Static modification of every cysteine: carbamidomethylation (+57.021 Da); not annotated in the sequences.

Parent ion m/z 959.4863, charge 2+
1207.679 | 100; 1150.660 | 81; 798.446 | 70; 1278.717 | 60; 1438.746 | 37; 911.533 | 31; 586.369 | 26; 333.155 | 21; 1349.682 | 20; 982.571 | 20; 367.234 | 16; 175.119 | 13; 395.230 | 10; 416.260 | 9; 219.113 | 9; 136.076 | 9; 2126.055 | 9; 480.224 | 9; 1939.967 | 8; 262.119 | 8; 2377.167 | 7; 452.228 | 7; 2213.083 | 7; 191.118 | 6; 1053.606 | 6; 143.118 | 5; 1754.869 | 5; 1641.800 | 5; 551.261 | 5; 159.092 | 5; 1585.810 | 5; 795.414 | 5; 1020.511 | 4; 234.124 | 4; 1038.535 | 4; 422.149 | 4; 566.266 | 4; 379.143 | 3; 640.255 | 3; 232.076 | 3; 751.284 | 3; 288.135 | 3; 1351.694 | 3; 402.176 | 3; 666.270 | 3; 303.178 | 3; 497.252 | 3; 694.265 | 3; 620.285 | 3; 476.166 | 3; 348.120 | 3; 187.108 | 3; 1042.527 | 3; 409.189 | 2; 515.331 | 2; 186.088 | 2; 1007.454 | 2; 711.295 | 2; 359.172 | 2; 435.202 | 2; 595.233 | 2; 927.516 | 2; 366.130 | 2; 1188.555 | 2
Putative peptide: AFNFCAGPAALPDAVLQR
Certainty: near certain
Chemical formula: C86H132N24O24S; Theoretical neutral mass: 1916.9567 Da; Precursor error: +0.7 ppm; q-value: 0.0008; Source protein: Phosphoserine aminotransferase (serC, Q9HZ66); Residues: 5-22; Species: Pseudomonas aeruginosa; Neutral mass: 1916.958 Da
Peak labels: 175.119 = y1, 191.118 = a2, 219.113 = b2, 232.076 = CA internal, 234.124 = FN-CO internal, 262.119 = FN internal, 303.178 = y2, 333.155 = b3, 379.143 = FCA internal, 409.189 = FNF internal, 416.260 = y3, 422.149 = NFC internal, 452.228 = a4, 480.224 = b4, 515.331 = y4, 586.369 = y5, 640.255 = b5, 694.265 = b6-NH3, 711.295 = b6, 751.284 = b7-NH3, 798.446 = y7, 911.533 = y8, 982.571 = y9, 1053.606 = y10, 1150.660 = y11, 1207.679 = y12, 1278.717 = y13, 1438.746 = y14, 1585.810 = y15

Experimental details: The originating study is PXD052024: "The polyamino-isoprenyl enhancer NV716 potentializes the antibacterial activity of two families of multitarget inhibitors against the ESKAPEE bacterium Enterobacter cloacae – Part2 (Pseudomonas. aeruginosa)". Species of origin: Pseudomonas aeruginosa BWHPSA046. Sample conditions: strain: PAO1; material: total cell lysate; extract: streptavidin enrichment of desthiobiotin-clicked proteins. Proteolysis: trypsin. Measurements were performed with Q Exactive Plus as the instrument. Fragment peaks have been charge-reduced to 1+ wherever their charge could be determined.